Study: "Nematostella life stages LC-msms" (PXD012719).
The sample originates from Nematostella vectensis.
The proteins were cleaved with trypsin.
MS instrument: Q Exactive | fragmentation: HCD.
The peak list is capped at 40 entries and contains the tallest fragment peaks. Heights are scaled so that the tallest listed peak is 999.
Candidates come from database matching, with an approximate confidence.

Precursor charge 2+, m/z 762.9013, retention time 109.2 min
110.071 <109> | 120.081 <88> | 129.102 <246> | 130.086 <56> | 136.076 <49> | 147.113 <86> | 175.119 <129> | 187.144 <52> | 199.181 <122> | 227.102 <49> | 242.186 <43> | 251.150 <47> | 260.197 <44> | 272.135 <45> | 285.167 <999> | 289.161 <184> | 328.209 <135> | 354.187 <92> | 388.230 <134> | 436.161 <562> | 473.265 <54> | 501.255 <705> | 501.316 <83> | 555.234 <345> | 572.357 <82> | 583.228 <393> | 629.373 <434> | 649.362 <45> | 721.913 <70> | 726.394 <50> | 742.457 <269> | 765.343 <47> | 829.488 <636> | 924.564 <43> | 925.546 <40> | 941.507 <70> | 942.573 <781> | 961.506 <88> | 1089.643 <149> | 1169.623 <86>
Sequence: RQC[Trioxidation]FLSLGALVNR
Certainty: 0.90
Calculated monoisotopic mass: 1523.7878 Da | Precursor error: +0.1 ppm | Explained intensity: 70% | Cleavages seen: 11 of 12 | Organism: Nematostella vectensis | Observed mass: 1523.788 Da | Order not fixed by the main ion series: R1-Q2
Matched peaks: 175.119 = y1; 289.161 = y2; 388.230 = y3; 501.316 = y4; 572.357 = y5; 629.373 = y6; 742.457 = y7; 829.488 = y8; 942.573 = y9; 1089.643 = y10; 285.167 = b2; 436.161 = b3; 583.228 = b4; 272.135 = y2-NH3; 924.564 = y9-H2O; 925.546 = y9-NH3; 555.234 = a4; 120.081 = immonium F